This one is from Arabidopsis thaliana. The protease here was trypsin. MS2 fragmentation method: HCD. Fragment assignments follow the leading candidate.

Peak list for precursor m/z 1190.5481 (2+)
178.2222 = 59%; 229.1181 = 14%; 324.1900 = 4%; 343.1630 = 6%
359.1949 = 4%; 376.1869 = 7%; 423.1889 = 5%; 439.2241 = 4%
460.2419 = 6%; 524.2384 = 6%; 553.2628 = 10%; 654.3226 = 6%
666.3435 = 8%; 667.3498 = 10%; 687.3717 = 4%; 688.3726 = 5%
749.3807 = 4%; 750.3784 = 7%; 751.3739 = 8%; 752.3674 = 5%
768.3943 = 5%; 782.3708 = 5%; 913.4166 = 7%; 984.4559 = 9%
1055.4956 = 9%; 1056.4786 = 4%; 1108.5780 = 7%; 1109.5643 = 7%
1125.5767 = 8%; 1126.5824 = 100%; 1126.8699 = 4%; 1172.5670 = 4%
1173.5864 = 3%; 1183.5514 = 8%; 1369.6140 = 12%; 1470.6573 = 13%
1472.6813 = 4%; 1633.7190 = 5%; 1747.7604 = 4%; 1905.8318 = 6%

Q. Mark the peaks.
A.
229.12 b2
376.19 b3
439.22 y3
553.26 y4
654.32 y5
782.37 y6
913.42 y7
984.46 y8
1055.50 y9
1183.55 y10
1369.61 y12
1470.66 y13
1633.72 y14
1747.76 y15
1905.83 y17

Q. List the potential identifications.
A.
1. VEFVGTNYTGEQAAMQTNTYR [confident]

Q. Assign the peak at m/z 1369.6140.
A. m/z 1369.6140 represents y12, namely the last 12 residues (GEQAAMQTNTYR), charge 1+.

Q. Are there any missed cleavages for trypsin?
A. Zero missed sites.

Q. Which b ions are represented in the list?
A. b2 and b3.